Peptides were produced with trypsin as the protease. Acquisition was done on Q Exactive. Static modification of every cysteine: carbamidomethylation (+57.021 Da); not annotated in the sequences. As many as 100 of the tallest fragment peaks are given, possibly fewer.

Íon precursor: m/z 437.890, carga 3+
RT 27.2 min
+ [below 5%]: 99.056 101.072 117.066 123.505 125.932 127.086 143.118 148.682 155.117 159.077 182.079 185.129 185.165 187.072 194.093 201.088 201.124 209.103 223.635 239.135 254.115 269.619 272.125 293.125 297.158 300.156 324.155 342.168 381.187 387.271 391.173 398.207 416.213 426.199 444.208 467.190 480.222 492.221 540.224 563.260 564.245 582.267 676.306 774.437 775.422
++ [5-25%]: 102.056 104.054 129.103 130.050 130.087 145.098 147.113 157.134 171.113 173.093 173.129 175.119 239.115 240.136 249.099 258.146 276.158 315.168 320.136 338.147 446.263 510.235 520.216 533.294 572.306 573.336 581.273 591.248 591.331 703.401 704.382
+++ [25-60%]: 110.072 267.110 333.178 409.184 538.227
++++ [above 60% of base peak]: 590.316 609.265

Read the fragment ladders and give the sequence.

The neutral mass of the precursor (m/z 437.890, 3+) is 1310.648 Da.

Start at 19.018 (water plus a proton) and follow the y series from the C-terminus:
y1 147.113: +128.095 = K
y2 276.158: +129.045 = E
y3 333.178: +57.020 = G
y4 446.263: +113.085 = L/I
y5 533.294: +87.031 = S
y6 590.316: +57.022 = G
y7 703.401: +113.085 = L/I
y8 774.437: +71.036 = A
Subtracting the last y ion from MH+: 537.22 = a gap, not read here

b fragments, read from the N-terminus, starting with one proton (1.007):
b2 267.110: +266.103 = possibly E + H
b3 338.147: +71.037 = A
b4 409.184: +71.037 = A
b5 538.227: +129.043 = E
b6 609.265: +71.038 = A

Reading, N- to C-terminus: {266.103}AAEALGSLGEK (unresolved stretches are given as masses). L = Leu or Ile.

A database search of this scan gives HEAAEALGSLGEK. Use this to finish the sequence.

The gap of 266.103 is HE, calculated 266.102.
The peptide's calculated mass is 1310.647 Da.

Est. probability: 99%
Annotated peaks: {"147.113": "y1+", "276.158": "y2+", "333.178": "y3+", "446.263": "y4+", "223.635": "y4++", "533.294": "y5+", "590.316": "y6+", "703.401": "y7+", "774.437": "y8+", "267.110": "b2+", "338.147": "b3+", "409.184": "b4+", "538.227": "b5+", "269.619": "b5++", "609.265": "b6+", "129.103": "y1-H2O+", "130.087": "y1-NH3+", "258.146": "y2-H2O+", "315.168": "y3-H2O+", "572.306": "y6-H2O+", "249.099": "b2-H2O+", "320.136": "b3-H2O+", "391.173": "b4-H2O+", "520.216": "b5-H2O+", "591.248": "b6-H2O+", "381.187": "b8-H2O++", "239.115": "a2+", "510.235": "a5+", "581.273": "a6+", "143.118": "internal LG-CO", "157.134": "internal AL-CO", "159.077": "internal GE-CO", "171.113": "internal LG", "173.093": "internal EA-CO", "173.129": "internal SL-CO", "185.129": "internal AL", "187.072": "internal GE", "201.088": "internal EA", "201.124": "internal SL", "254.115": "internal EAA-H2O", "272.125": "internal EAA", "300.156": "internal LGE", "102.056": "Imm-E", "110.072": "Imm-H"}